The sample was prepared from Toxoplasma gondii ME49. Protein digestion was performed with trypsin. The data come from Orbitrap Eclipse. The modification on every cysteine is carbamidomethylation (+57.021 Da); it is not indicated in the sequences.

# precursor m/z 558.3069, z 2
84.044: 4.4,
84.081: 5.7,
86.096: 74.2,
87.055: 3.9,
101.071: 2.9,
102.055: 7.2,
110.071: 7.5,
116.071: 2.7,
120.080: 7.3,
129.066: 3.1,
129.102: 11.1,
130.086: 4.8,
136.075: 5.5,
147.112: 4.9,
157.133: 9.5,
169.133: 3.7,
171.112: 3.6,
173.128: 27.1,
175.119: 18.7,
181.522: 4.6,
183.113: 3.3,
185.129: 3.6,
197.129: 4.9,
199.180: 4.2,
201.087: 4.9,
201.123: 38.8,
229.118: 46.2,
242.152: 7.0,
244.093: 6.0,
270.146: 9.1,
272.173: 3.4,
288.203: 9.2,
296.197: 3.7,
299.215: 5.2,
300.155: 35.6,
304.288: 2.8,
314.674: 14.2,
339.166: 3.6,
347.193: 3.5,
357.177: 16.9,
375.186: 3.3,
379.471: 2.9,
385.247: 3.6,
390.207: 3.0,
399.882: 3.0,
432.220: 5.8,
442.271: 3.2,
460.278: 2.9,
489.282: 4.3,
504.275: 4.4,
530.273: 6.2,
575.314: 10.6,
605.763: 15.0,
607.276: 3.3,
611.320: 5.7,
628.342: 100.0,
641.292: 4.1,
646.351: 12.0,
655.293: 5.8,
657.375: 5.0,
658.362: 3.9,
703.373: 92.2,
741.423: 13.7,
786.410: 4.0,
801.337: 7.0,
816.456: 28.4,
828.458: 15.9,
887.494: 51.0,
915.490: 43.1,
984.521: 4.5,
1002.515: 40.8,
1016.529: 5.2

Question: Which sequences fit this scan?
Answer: VEAIGAASELR, confident

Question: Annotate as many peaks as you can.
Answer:
84.04 imm. E-H2O
86.10 imm. L/I
101.07 internal-GA-CO
102.06 imm. E
129.07 internal-GA
157.13 internal-AI-CO
171.11 internal-IG
175.12 y1
185.13 internal-AI
201.09 internal-EA
201.12 a2
229.12 b2
242.15 internal-AIG
288.20 y2
300.16 b3
314.67 y6-H2O++
504.28 y4
575.31 y5
628.34 y6-H2O
646.35 y6
703.37 y7
816.46 y8
887.49 y9
1016.53 y10

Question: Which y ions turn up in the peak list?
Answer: y1, y2, y4, y5, y6, y7, y8, y9 and y10.

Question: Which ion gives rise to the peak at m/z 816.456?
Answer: The peak at m/z 816.456 is the ion y8, which here means the last 8 residues (IGAASELR), charge 1+.

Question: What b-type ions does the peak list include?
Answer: b2 and b3.